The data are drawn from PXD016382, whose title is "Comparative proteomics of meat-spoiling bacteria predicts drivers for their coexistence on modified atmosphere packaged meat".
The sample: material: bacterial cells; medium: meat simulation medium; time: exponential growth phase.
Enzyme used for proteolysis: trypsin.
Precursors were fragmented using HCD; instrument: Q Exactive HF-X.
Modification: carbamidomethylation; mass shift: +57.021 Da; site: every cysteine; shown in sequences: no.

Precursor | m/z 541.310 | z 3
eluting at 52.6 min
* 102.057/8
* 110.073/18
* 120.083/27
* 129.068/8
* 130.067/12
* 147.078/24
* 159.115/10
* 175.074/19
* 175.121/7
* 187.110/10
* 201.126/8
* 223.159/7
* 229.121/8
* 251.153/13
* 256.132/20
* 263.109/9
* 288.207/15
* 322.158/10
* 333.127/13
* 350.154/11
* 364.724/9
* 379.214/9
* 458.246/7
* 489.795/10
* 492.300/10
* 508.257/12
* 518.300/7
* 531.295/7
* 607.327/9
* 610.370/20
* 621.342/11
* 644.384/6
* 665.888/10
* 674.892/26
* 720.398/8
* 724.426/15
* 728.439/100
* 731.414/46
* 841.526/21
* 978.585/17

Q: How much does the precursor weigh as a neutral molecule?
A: 1620.908 Da, which is the difference m/z − 1.00728 multiplied by 3.

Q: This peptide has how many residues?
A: Its length is 15 residues.

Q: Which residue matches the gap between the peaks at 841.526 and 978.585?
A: Here the gap is 137.059, a match for histidine (H) with its residue mass of 137.059.

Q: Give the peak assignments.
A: 102.06 -> E immonium, 110.07 -> H immonium, 129.07 -> int GA, 147.08 -> a2+, 159.12 -> int SV-CO, 175.07 -> b2+, 175.12 -> y1+, 187.11 -> int SV, 201.13 -> int VE-CO, 223.16 -> int IH-CO, 229.12 -> int VE, 251.15 -> int IH, 256.13 -> b3-H2O+, 288.21 -> y2+, 364.72 -> y6++, 379.21 -> int GAIH, 489.80 -> y8++, 518.30 -> y4+, 610.37 -> y11++, 665.89 -> y12-H2O++, 674.89 -> y12++, 724.43 -> y13++, 728.44 -> y6+, 841.53 -> y7+, 978.59 -> y8+

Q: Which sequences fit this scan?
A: SSVEGAIHIPLTELR (secure, 99%)

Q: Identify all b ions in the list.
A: b2.